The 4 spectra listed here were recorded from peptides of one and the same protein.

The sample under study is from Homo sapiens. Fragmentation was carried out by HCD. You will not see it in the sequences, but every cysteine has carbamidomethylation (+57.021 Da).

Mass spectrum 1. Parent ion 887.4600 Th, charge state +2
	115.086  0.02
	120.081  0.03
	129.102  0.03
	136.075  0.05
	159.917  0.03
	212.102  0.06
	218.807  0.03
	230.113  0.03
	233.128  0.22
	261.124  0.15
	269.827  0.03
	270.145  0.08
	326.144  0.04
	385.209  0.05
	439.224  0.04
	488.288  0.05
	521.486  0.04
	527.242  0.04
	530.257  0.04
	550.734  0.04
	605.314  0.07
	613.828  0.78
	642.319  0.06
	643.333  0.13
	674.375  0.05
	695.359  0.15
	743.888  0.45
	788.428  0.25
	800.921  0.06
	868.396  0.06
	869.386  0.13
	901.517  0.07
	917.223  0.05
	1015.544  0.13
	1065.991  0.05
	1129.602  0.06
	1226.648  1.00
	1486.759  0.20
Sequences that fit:
1. SSLPYPNNLNSVLAER: almost certain
Matched peaks: {"1226.648": "y11", "613.828": "y11^2", "743.888": "y13^2", "788.428": "y7", "233.128": "internal PY-CO", "1486.759": "y13", "695.359": "y12^2", "261.124": "internal PY", "1015.544": "y9", "270.145": "b3-H2O", "605.314": "y11-NH3^2", "901.517": "y8", "1129.602": "y10", "212.102": "internal PN", "385.209": "b4", "136.075": "imm(Y)", "674.375": "y6", "488.288": "y4", "530.257": "b5-H2O", "326.144": "internal PNN"}

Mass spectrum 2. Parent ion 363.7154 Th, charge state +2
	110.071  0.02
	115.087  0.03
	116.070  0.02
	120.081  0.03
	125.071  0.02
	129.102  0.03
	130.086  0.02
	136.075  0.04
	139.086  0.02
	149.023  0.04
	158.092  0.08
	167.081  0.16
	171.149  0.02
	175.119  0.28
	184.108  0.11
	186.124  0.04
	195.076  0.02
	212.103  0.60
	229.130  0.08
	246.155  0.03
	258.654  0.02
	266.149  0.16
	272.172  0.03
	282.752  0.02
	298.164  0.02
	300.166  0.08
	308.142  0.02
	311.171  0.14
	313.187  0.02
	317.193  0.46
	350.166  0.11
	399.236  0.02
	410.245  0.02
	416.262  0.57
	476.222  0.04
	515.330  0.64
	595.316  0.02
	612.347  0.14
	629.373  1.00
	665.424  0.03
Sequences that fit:
1. PNVVAAR: almost certain
Matched peaks: {"629.373": "y6", "515.330": "y5", "212.103": "b2", "416.262": "y4", "317.193": "y3", "175.119": "y1", "311.171": "b3", "612.347": "y6-NH3", "184.108": "a2", "229.130": "y2-NH3", "300.166": "y3-NH3", "158.092": "y1-NH3", "246.155": "y2", "313.187": "internal NVV", "399.236": "y4-NH3", "195.076": "b2-NH3"}

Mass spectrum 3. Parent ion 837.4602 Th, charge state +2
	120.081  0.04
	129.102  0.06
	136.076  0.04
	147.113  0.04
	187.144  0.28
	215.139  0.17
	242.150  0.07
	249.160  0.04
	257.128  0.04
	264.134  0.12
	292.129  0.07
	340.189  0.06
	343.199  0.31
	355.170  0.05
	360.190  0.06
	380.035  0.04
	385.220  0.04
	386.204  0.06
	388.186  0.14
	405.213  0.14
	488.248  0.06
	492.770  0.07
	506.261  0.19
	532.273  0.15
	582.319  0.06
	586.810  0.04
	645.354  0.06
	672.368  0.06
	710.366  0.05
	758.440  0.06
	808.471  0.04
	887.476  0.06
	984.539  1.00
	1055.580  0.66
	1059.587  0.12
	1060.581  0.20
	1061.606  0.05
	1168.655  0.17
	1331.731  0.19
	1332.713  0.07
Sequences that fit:
1. TLQYLAPELLEQQK: almost certain
Matched peaks: {"984.539": "y8", "1055.580": "y9", "343.199": "b3", "187.144": "a2", "1331.731": "y11", "506.261": "b4", "1168.655": "y10", "215.139": "b2", "532.273": "y4", "405.213": "internal LQY", "264.134": "internal QY-CO", "492.770": "y8^2", "242.150": "internal LQ", "292.129": "internal QY", "340.189": "internal PEL", "758.440": "y6", "672.368": "b6-H2O", "386.204": "y3-NH3", "129.102": "y1-H2O", "887.476": "y7", "645.354": "y5", "488.248": "b4-H2O", "385.220": "y3-H2O", "136.076": "imm(Y)", "147.113": "y1"}

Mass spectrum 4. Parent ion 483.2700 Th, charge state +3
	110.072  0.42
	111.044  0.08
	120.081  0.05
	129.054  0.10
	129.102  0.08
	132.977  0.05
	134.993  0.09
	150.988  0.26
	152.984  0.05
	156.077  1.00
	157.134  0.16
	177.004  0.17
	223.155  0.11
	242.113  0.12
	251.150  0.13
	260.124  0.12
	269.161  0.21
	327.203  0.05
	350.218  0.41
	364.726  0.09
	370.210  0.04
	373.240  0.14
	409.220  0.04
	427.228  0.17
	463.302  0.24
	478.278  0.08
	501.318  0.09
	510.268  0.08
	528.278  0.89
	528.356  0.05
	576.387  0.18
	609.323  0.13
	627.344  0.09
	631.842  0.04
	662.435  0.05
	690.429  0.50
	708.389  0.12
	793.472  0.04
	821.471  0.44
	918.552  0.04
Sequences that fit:
1. LVHILNMVTGTIH: highly likely
Matched peaks: {"156.077": "y1", "528.278": "y5", "690.429": "b6", "821.471": "b7", "110.072": "imm(H)", "350.218": "b3", "463.302": "b4", "269.161": "y2", "576.387": "b5", "427.228": "y4", "251.150": "y2-H2O", "242.113": "internal TGT-H2O", "260.124": "internal TGT", "627.344": "y6", "478.278": "internal HILN", "510.268": "y5-H2O", "662.435": "a6", "409.220": "y4-H2O", "370.210": "y3", "793.472": "a7"}

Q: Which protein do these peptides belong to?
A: Inhibitor of nuclear factor kappa-B kinase subunit beta (IKBKB, O14920).

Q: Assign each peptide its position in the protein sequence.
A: PNVVAAR (71-77), TLQYLAPELLEQQK (185-198), SSLPYPNNLNSVLAER (257-272), LVHILNMVTGTIH (311-323).

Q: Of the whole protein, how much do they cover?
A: The covered part amounts to 50 of 756 residues (7%).